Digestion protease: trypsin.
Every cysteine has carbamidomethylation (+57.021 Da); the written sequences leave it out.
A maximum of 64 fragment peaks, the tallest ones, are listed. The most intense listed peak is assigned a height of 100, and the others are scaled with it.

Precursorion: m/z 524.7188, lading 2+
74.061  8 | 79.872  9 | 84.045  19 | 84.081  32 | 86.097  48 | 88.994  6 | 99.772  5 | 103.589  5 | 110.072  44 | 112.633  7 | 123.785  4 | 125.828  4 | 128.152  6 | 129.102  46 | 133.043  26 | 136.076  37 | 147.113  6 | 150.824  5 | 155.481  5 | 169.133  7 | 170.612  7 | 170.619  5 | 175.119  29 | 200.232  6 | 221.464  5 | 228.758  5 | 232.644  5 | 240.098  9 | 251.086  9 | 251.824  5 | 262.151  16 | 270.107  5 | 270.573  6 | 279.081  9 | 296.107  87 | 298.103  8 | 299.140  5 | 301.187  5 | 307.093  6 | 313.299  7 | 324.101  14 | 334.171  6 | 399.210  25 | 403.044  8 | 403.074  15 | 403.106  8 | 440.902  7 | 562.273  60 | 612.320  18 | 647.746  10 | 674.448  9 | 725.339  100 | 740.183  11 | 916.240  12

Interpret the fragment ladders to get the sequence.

Since the precursor at m/z 524.7188 has charge 2+, its neutral mass is 1047.423 Da.

y fragments, read from the C-terminus, starting with one water and one proton (19.018):
y1 175.119: +156.101 = R
y2 262.151: +87.032 = S
y3 399.210: +137.059 = H
y4 562.273: +163.063 = Y
y5 725.339: +163.066 = Y
Delta (MH+ - last y): 323.09 = possibly C(+57.02) + Y

Putting the steps together: <gap 323.09>YYHSR. This is not a full sequence.

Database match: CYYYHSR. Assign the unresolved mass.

323.09: C[+57.0215]Y, 323.094 by calculation
Its calculated mass is 1047.423 Da, and the precursor gives 1047.423.

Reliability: 99%
Marked peaks: imm(H) at 110.072 | a1 at 133.043 | imm(Y) at 136.076 | y1 at 175.119 | y2 at 262.151 | a2 at 296.107 | b2 at 324.101 | y3 at 399.210 | y4 at 562.273 | y5 at 725.339